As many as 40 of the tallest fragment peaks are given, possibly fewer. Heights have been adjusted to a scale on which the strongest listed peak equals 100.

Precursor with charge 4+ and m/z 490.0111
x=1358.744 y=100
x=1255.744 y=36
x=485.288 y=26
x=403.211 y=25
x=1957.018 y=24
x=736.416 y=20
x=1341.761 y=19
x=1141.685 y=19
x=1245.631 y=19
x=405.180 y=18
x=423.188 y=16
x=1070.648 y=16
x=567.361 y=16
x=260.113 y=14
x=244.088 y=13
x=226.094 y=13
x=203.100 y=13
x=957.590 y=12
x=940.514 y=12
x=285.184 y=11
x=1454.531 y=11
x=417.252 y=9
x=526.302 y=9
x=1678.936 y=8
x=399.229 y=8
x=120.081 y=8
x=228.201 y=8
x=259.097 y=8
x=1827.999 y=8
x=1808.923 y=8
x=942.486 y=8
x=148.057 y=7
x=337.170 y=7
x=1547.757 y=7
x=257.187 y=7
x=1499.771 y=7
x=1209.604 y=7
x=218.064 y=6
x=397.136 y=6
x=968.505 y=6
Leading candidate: ENEIICNALQRQKERL [very high]
Modifications: none
Error: -3.0 ppm
Share of listed intensity explained: 41%
Backbone bonds with an ion: 7 of 15
Protein match: Calcium-binding and coiled-coil domain-containing protein 2 (CALCOCO2, Q13137)
Taxon: Homo sapiens
Observed mass: 1956.015 Da
Residues the ladder does not order: N2-I4, L9-K13, E14-L16
Peak annotations: internal CN (218.064); y(3) (417.252); y(12)^2 (736.416); y(8) (1070.648); y(9) (1141.685); y(10) (1255.744); y(11) (1358.744); b(15)-NH3 (1808.923); y(15) (1827.999); precursor (1957.018)

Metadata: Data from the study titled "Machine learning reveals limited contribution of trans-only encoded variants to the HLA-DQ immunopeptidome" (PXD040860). Sampled organism(s): Homo sapiens. Sample details: run type: fraction series; strain: IHW09013; material: HLA-homozygous B lymphoblastoid cells; medium: RPMI with 15% fetal bovine serum and sodium pyruvate; extract: HLA-DQ-bound peptides (SPVL3 antibody affinity eluate); fraction: RP-HPLC fraction 22. Note that the peptides were measured with no protease digestion. The measurements were made on TripleTOF 5600.